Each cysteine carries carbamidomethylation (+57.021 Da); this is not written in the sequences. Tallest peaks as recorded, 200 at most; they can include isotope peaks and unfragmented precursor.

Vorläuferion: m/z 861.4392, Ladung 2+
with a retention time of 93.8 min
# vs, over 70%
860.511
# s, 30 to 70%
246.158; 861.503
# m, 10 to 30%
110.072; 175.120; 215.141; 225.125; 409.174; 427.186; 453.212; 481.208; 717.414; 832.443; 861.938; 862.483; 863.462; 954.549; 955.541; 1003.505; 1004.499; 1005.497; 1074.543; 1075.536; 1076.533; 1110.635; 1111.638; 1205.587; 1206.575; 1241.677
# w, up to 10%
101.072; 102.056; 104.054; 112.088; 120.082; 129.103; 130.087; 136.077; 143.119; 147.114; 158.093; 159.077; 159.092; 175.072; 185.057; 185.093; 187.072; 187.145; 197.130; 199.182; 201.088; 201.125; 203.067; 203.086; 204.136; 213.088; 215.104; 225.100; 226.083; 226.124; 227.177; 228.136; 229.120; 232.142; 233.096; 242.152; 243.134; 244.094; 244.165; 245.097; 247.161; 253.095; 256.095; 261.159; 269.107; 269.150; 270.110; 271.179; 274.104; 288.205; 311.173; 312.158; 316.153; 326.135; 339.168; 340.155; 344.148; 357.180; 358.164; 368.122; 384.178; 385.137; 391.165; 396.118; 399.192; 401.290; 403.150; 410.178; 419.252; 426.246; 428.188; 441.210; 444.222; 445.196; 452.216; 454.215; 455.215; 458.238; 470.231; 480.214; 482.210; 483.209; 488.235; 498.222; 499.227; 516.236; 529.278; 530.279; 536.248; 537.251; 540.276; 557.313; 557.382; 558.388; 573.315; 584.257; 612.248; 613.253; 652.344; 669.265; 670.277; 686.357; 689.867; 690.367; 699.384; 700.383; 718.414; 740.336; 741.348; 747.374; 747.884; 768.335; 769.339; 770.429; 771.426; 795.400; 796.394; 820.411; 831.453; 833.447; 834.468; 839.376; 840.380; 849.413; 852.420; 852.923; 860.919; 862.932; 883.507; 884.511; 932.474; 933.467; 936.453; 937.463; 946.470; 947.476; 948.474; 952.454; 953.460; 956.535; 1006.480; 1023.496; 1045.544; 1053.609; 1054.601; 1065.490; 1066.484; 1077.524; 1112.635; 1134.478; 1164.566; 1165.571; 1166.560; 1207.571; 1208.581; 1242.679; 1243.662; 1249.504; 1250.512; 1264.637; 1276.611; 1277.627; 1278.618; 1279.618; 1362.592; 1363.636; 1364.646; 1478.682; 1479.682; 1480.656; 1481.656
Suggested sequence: IDDHMGVALAGLAPDAR, probability 99%
Formula: C73H120N22O24S; Monoisotopic mass: 1720.8567 Da; Mass error: +4.2 ppm; Bonds covered: 13 of 16; Neutral mass: 1720.864 Da
Assignments: 104.054 M immonium | 110.072 H immonium | 112.088 R-NH3 immonium | 158.093 y1-NH3 | 175.120 y1 | 201.125 a2 | 228.136 int GVA | 229.120 b2 | 242.152 int LAG | 246.158 y2 | 247.161 y2 iso1 | 316.153 a3 | 326.135 b3-H2O | 344.148 b3 | 368.122 int DDH | 441.210 y4-NH3 | 453.212 a4 | 454.215 a4 iso1 | 458.238 y4 | 481.208 b4 | 482.210 b4 iso1 | 483.209 b4 iso2 | 529.278 y5 | 530.279 y5 iso1 | 584.257 a5 | 612.248 b5 | 613.253 b5 iso1 | 669.265 b6 | 689.867 y14^2 | 690.367 y14^2 iso1 | 699.384 y7 | 700.383 y7 iso1 | 768.335 b7 | 769.339 b7 iso1 | 770.429 y8 | 771.426 y8 iso1 | 796.394 y16-NH3^2 | 839.376 b8 | 840.380 b8 iso1 | 883.507 y9 | 884.511 y9 iso1 | 952.454 b9 | 953.460 b9 iso1 | 954.549 y10 | 1023.496 b10 | 1053.609 y11 | 1110.635 y12 | 1111.638 y12 iso1 | 1112.635 y12 iso2 | 1241.677 y13 | 1242.679 y13 iso1 | 1264.637 b13
Looks chimeric with: ELDSAMAGDNCGVLLR (2+), giving 243.134 b2 | 288.205 y2 | 358.164 b3 | 401.290 y3 | 445.196 b4 | 516.236 b5 | 557.382 y5 | 717.414 y6 | 831.453 y7 | 1003.505 y9 | 1074.543 y10 | 1205.587 y11 | 1478.682 y14

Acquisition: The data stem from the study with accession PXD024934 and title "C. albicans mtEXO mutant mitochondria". Origin (species): Candida albicans. Conditions of this sample: material: isolated mitochondria; extract: FASP trypsin digest. Digest: trypsin. Which instrument and fragmentation? LTQ Orbitrap Elite and HCD.